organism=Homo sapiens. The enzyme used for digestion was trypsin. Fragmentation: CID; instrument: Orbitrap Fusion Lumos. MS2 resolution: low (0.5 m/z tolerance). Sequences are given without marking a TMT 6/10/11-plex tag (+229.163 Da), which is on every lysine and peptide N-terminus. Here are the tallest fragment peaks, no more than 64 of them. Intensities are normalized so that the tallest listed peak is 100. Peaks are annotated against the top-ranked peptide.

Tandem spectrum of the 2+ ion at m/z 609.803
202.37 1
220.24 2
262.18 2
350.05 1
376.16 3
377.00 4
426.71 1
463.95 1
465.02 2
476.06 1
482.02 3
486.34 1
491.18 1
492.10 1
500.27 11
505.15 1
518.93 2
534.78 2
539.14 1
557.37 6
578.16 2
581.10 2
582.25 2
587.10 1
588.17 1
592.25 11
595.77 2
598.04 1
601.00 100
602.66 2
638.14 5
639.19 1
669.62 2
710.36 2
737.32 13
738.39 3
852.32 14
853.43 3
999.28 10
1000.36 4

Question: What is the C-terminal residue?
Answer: S (serine).

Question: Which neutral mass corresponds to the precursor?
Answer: Take the m/z, subtract 1.00728, multiply what remains by 2, and you get 1217.591 Da.

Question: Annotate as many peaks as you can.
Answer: [(482.02, "y4"), (638.14, "b4"), (737.32, "b5"), (852.32, "b6"), (999.28, "b7"), (465.02, "y4-NH3"), (601.00, "p-H2O 2+"), (639.19, "b4 M+1"), (738.39, "b5 M+1"), (853.43, "b6 M+1"), (1000.36, "b7 M+1")]

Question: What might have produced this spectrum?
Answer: GFGFVDFNS (confident, 99%)

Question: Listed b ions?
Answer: b4, b5, b6 and b7.

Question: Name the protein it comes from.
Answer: Nucleolin (NCL, P19338), residues 611 to 619.